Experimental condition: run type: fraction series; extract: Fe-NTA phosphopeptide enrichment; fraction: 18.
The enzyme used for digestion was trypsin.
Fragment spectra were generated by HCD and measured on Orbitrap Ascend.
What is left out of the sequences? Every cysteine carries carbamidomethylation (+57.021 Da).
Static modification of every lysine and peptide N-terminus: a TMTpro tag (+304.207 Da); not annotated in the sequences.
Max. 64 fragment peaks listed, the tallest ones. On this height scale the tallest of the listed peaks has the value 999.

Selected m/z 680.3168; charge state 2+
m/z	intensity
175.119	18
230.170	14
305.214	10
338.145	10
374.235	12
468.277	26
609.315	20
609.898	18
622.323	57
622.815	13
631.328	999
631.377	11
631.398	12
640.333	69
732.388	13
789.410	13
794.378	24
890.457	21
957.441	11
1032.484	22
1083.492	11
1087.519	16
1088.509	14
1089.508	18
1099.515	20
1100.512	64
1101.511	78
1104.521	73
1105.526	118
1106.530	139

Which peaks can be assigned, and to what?
y1 +R (175.119) | b1 +Y (468.277) | b3 +YT (732.388) | b4 +G (789.410) | b5 +T (890.457) | y7-H3PO4 (794.378) | parent-H3PO4++ (631.328) | tag ion (305.214)

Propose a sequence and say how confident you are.
YYTGTQS[Phospho]R (confidence 0.95)

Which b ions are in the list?
b1, b3, b4 and b5.